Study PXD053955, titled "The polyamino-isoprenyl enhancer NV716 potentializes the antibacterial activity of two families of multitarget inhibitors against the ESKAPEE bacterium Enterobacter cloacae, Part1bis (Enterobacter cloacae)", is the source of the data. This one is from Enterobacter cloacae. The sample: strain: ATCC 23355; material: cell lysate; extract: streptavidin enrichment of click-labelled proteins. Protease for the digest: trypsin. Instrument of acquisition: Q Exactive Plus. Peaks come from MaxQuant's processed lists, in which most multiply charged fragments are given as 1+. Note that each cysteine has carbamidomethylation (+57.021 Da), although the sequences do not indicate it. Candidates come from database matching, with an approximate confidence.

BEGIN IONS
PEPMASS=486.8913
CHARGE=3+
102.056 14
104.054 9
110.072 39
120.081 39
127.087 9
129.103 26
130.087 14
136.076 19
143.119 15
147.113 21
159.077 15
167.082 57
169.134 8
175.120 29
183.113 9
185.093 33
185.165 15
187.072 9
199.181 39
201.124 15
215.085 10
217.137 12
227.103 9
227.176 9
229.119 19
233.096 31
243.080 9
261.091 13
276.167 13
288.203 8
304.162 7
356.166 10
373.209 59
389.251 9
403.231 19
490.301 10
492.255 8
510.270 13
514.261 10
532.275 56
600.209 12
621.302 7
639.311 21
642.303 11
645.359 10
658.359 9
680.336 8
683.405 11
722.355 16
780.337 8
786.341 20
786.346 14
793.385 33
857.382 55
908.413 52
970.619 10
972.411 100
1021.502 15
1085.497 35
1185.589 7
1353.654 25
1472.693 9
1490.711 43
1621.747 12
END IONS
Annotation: a1 102.056 | imm(M) 104.054 | imm(H) 110.072 | y1-18 129.103 | y1-17 130.087 | y1 147.113 | a2 233.096 | b2-18 243.080 | b2 261.091 | b3-18 356.166 | y3 373.209 | y4-18 492.255 | y4 510.270 | y5-18 621.302 | y5 639.311 | y6 786.346 | y7-64 793.385 | y7 857.382 | y8-64 908.413 | y8 972.411 | y9-64 1021.502 | y9 1085.497
Proposed peptide: EMLLDAM(ox)EHPEK (0.99)
Calculated mass: 1457.6531 Da
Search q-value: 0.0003
Neutral mass: 1457.652 Da
Order taken from the database: E1-M2, P10-E11